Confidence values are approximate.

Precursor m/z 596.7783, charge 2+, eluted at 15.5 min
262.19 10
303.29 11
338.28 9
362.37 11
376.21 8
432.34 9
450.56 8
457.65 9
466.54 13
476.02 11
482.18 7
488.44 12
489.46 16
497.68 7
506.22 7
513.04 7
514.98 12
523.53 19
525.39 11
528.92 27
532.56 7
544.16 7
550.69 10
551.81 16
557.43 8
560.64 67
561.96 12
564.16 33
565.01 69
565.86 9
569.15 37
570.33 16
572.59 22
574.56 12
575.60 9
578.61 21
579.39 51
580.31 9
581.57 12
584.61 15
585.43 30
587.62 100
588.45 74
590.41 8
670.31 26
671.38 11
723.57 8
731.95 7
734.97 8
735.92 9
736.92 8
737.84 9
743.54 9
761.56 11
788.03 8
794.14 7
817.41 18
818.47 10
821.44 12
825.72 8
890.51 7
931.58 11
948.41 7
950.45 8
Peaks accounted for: {"303.29": "y2", "432.34": "y3", "569.15": "y4", "670.31": "y5", "817.41": "y6", "931.58": "y7", "262.19": "b2", "376.21": "b3", "890.51": "b7", "506.22": "b4-NH3", "587.62": "precursor-H2O++", "570.33": "y4 M+1", "671.38": "y5 M+1", "818.47": "y6 M+1"}
Assignment: FNNFTHEQR (confidence 99%)
PTMs: none; Molecular formula: C52H73N17O16; Calculated monoisotopic mass: 1191.5421 Da; Mass error: -0.1 ppm; Explained intensity: 26%; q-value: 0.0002; Observed mass: 1191.542 Da; Residues whose order the peaks leave open: F1-N2, Q8-R9

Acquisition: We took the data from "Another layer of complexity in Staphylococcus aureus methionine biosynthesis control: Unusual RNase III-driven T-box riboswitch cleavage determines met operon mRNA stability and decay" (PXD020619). The sample was prepared from Staphylococcus aureus subsp. aureus str. Newman. Sample details: strain: Newman; material: cells; medium: chemically defined medium without methionine; treatment: methionine addition after methionine deprivation; dose: 10 mM methionine; time: 60 min after methionine addition; method: Orbitrap Elite, label-free. The proteins had been digested by trypsin. Peptides were fragmented with CID. Fragment m/z values are accurate only to about 0.5.